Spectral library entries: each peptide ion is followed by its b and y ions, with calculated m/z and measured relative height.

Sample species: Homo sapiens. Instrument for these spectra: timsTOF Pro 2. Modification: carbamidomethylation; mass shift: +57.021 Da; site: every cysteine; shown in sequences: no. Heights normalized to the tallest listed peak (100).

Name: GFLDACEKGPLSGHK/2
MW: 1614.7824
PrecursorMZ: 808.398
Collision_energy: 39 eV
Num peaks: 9
433.208 59 b4+
504.245 80 b5+
695.383 72 y7+
921.413 62 b8+
952.521 100 y9+
978.435 40 b9+
1112.552 61 y10+
1188.572 18 b11+
1298.616 52 y12+

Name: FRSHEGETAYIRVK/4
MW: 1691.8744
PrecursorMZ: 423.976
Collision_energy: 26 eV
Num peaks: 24
246.181 27 y2+
264.638 27 b4++
304.177 12 b2+
329.159 33 b5++
339.719 26 y5++
357.670 41 b6++
391.209 23 b3+
402.282 53 y3+
422.191 100 b7++
425.761 22 y7++
472.715 23 b8++
508.233 49 b9++
515.366 95 y4+
528.268 73 b4+
657.310 44 b5+
678.430 51 y5+
714.332 18 b6+
749.467 24 y6+
843.374 19 b7+
850.515 14 y7+
979.557 20 y8+
1015.459 24 b9+
1036.579 15 y9+
1178.522 4 b10+

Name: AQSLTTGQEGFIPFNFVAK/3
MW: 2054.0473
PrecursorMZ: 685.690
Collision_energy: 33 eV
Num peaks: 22
317.218 18 y3+
400.219 28 b4+
411.729 41 y7++
501.267 20 b5+
578.330 31 y5+
602.314 44 b6+
634.837 35 y11++
659.336 23 b7+
698.867 32 y12++
725.398 18 y6+
777.901 21 y14++
787.394 28 b8+
822.451 100 y7+
884.967 23 y16++
916.437 35 b9+
935.535 23 y8+
973.458 30 b10+
1082.603 8 y9+
1120.527 17 b11+
1139.625 14 y10+
1233.611 26 b12+
1268.667 21 y11+

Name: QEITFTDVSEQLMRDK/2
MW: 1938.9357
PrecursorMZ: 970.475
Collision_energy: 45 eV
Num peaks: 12
371.193 100 b3+
549.281 51 y4+
720.356 39 b6+
790.424 45 y6+
919.467 65 y7+
934.452 50 b8+
1006.499 42 y8+
1105.567 38 y9+
1220.594 68 y10+
1321.642 80 y11+
1468.710 57 y12+
1569.758 17 y13+